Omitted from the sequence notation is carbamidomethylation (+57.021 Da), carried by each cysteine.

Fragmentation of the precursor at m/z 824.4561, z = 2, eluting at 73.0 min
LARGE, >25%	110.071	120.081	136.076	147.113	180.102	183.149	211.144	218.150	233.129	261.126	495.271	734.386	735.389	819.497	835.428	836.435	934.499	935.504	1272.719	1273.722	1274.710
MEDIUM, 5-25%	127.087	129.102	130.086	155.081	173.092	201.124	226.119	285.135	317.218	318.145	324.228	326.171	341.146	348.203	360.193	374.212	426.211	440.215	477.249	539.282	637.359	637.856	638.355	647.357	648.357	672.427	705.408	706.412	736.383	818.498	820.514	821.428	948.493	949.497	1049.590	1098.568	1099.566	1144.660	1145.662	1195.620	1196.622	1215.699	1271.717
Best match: LM(ox)LPQDVVVTLEFK 90%
Molecular formula: C76H126N16O22S
Intensity explained: 22%
Bond coverage: 5 of 13
Species: Dehalobacter restrictus
Measured neutral mass: 1646.898 Da
Stretches of unproven order: L1-M2, P4-Q5, D6-V9, T10-F13
Fragment annotation: imm(F) 120.08; y1-H2O 129.10; y1-NH3 130.09; y1 147.11; a2 233.13; b2 261.13; b3 374.21; y5 637.36; y11(2+) 637.86; y11(2+) isotope 638.36; y9 1049.59; y11 1274.71

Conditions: This one is from Dehalobacter restrictus. The proteins had been digested by trypsin. Mass spectrometer: Orbitrap Exploris 480. Fragmentation method: HCD.